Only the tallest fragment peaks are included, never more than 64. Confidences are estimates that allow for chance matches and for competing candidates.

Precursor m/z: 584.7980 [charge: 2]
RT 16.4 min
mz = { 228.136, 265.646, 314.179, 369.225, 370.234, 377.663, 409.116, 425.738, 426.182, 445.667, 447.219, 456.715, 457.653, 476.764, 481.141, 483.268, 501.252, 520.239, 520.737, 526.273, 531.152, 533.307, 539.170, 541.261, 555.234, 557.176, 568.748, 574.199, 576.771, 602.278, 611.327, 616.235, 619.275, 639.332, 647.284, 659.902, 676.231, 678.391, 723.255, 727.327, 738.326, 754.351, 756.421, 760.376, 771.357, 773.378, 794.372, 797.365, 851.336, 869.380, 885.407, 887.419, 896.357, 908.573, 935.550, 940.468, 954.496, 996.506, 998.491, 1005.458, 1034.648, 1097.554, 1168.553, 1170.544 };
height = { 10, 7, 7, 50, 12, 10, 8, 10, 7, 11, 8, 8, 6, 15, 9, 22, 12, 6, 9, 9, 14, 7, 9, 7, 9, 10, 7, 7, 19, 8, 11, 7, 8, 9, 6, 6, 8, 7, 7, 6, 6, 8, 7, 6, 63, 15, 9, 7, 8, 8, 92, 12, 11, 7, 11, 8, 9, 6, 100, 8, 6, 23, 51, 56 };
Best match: AVLNC(+57.02)QNPPR
Match confidence: 0.99
Monoisotopic mass: 1167.5819 Da
Precursor error: -0.4 ppm
Protein: Uncharacterized protein (SAMN05444388_103429, A0A1M5LE42)
Location: 99-108
Order not shown by the fragments: P8-R10
Matched peaks: {"369.225": "y3+", "483.268": "y4+", "611.327": "y5+", "771.357": "y6+", "885.407": "y7+", "998.491": "y8+", "1097.554": "y9+"}

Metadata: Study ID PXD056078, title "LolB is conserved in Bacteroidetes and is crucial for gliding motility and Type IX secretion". The origin of the sample is Flavobacterium johnsoniae. Membranes pelleted by ultracentrifugation, inner membrane solubilized with N-lauroylsarcosine; FASP trypsin digestion; nanoElute2 60 min gradient, C18 25 cm column; timsTOF Pro PASEF; PEAKS label-free quantification. Digest: trypsin. Spectrometer: timsTOF Pro.